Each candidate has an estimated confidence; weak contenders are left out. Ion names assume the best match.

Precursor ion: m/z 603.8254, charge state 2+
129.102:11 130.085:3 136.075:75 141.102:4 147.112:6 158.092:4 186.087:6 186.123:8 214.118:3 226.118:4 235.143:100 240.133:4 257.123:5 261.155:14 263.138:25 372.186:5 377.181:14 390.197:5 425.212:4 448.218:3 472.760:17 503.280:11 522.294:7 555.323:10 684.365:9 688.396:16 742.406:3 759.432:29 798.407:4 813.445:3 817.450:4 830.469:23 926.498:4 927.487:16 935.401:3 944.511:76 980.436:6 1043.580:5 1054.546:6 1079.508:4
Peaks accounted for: 147.112 -> y1 +K, 261.155 -> y2 +N, 390.197 -> y3 +E, 503.280 -> y4 +I, 688.396 -> y5 +K(+57.02), 759.432 -> y6 +A, 830.469 -> y7 +A, 944.511 -> y8 +N, 472.760 -> y8(2+), 1043.580 -> y9 +V, 522.294 -> y9(2+), 263.138 -> b2 +YV, 377.181 -> b3 +N, 448.218 -> b4 +A, 817.450 -> b7 +AK(+57.02)I, 129.102 -> y1-H2O, 130.085 -> y1-NH3, 372.186 -> y3-H2O, 742.406 -> y6-NH3, 813.445 -> y7-NH3, 926.498 -> y8-H2O, 927.487 -> y8-NH3, 235.143 -> a2, 158.092 -> internal-NA-CO, 186.087 -> internal-NA, 186.123 -> internal-VN-CO, 214.118 -> internal-VN, 257.123 -> internal-NAA, 136.075 -> Y immonium
Sequence: YVNAAK(+57.02)IENK
Assignment confidence: strong
Runners-up: none found
Chemical formula: C53H87N15O17 | Calculated monoisotopic mass: 1205.6404 Da | Error: -3.5 ppm | Backbone bonds with an ion: 9 of 9 | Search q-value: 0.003 | Protein's organism: Flavobacterium johnsoniae

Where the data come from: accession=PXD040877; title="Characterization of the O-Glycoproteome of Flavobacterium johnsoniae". Source organism: Flavobacterium johnsoniae UW101. Sample conditions: strain: UW101; extract: SDS-PAGE gel bands, trypsin digest. Protease: trypsin. Source instrument: Orbitrap Fusion Lumos.